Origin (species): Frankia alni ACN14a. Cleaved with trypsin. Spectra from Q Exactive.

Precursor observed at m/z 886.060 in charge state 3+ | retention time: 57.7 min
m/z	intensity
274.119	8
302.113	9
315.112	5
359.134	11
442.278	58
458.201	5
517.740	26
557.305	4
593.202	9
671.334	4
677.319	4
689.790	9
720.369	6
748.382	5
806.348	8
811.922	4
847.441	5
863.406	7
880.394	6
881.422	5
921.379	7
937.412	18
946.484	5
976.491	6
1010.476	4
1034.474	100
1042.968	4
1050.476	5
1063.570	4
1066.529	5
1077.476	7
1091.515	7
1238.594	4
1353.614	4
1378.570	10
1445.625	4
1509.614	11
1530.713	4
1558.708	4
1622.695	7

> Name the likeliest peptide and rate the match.
DWGVDPM[+15.9949]RFEEMIPGC[+57.0215]YDPVAR
Match probability: 0.98

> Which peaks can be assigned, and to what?
y(9) at 1034.474, y(4) at 442.278, y(9)^2+ at 517.740, y(8) at 937.412, b(3) at 359.134, b(12) at 1509.614, b(11) at 1378.570, b(11)^2+ at 689.790, int. PGC[+57.0215]YD at 593.202, b(2) at 302.113, a(2) at 274.119, int. PM[+15.9949]RFEE at 806.348, b(13) at 1622.695, y(6) at 720.369, y(7) at 880.394, b(4) at 458.201, int. PGC[+57.0215] at 315.112, y(5) at 557.305, b(13)-CH4SO at 1558.708

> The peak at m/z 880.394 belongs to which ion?
Ion: y(7). m/z: 880.394. Corresponds to the last 7 residues (CYDPVAR), charge 1+.

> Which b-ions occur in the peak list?
b2, b3, b4, b11, b12 and b13.

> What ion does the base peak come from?
m/z 1034.474 = y(9); the last 9 residues (PGCYDPVAR), charge 1+.